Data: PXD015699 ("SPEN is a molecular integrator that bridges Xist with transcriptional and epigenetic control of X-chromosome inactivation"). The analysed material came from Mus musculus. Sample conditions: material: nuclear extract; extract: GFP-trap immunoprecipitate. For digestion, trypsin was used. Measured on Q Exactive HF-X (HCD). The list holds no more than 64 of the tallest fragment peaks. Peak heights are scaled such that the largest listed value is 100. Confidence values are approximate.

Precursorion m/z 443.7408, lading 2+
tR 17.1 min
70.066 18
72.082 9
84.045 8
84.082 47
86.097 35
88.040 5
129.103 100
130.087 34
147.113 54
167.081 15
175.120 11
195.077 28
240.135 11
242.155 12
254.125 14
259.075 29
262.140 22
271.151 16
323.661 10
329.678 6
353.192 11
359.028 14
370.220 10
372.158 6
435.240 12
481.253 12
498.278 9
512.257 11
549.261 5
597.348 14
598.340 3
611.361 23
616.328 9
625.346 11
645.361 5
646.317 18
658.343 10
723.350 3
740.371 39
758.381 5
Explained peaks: y(1) 147.11, y(2) 262.14, y(6) 616.33, b(2) 271.15, b(5) 512.26, b(6) 625.35, b(7) 740.37, y(1)-H2O 129.10, y(1)-NH3 130.09, b(2)-NH3 254.13, b(7)-NH3 723.35, a(6) 597.35, imm(P) 70.07, imm(K-NH3) 84.08, imm(L/I) 86.10, imm(D) 88.04
Proposed peptides: {"NRPGSLDK": "98%"}
Modifications: none | Formula: C36H63N13O13 | Calculated mass: 885.4668 Da | Error: +0.2 ppm | Matched intensity: 60% | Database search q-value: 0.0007 | Measured neutral mass: 885.467 Da | Residues whose order the peaks leave open: N1-R2, P3-S5